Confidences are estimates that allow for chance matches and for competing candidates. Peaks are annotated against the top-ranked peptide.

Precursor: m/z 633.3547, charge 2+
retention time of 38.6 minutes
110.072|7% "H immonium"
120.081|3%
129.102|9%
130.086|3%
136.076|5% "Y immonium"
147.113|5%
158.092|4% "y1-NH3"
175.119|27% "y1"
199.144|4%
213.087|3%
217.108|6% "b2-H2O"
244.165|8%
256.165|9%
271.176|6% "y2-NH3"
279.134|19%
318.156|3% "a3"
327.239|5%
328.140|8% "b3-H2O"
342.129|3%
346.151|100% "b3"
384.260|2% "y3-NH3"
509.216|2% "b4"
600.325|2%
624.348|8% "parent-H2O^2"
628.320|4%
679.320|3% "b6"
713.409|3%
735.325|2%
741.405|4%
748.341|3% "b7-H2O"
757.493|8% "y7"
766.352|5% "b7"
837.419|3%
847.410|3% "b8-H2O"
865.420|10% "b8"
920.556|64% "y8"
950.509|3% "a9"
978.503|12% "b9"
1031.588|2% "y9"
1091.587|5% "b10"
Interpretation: HPE(-h2o)YAVSVLLR
Probability correct: 60%
Alternatives: another sequence or form, 40%
Measured neutral mass: 1264.695 Da

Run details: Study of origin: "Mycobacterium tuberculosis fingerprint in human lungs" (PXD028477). Species listed for the study: Homo sapiens and Mycobacterium tuberculosis H37Rv. Sample conditions: material: exhaled breath condensate; extract: total protein, trypsin digest. Protein digestion was performed with trypsin. The instrument used was Q Exactive HF-X.